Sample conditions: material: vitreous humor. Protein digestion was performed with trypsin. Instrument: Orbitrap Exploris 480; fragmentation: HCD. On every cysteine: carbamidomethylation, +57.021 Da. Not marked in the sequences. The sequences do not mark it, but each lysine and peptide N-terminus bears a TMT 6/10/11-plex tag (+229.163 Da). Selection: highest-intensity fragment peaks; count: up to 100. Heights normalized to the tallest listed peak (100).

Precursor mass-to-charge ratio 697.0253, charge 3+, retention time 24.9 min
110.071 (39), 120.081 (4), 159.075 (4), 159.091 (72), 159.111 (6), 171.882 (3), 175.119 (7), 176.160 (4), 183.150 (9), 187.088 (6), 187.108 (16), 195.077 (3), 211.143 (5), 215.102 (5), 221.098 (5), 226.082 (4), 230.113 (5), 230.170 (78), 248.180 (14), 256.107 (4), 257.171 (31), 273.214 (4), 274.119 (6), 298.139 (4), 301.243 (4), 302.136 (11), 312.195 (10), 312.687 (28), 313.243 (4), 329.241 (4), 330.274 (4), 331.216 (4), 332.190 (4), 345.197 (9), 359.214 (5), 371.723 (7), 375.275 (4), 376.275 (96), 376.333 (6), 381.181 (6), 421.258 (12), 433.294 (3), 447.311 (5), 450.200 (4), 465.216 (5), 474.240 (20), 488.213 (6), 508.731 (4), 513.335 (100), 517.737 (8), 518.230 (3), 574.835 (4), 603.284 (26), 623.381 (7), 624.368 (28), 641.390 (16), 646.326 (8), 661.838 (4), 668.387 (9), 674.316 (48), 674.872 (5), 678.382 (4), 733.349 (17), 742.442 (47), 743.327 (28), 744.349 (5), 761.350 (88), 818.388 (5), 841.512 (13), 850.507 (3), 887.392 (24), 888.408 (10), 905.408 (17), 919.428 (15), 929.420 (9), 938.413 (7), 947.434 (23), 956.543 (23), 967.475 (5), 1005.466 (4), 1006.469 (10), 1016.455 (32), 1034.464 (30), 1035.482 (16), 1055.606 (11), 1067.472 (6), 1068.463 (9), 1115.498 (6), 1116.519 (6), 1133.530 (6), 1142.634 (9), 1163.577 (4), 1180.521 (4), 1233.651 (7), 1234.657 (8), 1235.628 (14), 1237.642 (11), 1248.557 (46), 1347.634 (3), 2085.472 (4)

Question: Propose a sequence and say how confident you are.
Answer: EDEASWSVDVTQHK
How sure: 99%

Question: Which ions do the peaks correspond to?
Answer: 110.071 = immonium H, 159.075 = internal AS, 159.091 = immonium W, 187.108 = internal SV, 215.102 = internal VD, 230.113 = internal TQ, 230.170 = whole tag, 256.107 = internal SW-H2O, 257.171 = y2(2+), 274.119 = internal SW, 302.136 = internal SVD, 312.687 = y3-NH3(2+), 331.216 = a1, 359.214 = b1, 371.723 = y4(2+), 376.275 = y1, 421.258 = y5(2+), 474.240 = b2, 488.213 = internal WSVD, 513.335 = y2, 603.284 = b3, 623.381 = y3-H2O, 624.368 = y3-NH3, 641.390 = y3, 646.326 = a4, 674.316 = b4, 742.442 = y4, 761.350 = b5, 841.512 = y5, 929.420 = b6-H2O, 947.434 = b6, 956.543 = y6, 1006.469 = a7, 1016.455 = b7-H2O, 1034.464 = b7, 1055.606 = y7, 1133.530 = b8, 1142.634 = y8, 1248.557 = b9, 1347.634 = b10

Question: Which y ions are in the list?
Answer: y1, y2, y3, y4, y5, y6, y7 and y8.

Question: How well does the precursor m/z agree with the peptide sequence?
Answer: Referenced to the computed m/z of 697.0249, the error is +0.5 ppm.

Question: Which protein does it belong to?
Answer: Pro-thyrotropin-releasing hormone (TRH, P20396), residues 120 to 133.

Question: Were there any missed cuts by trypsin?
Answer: Zero missed sites.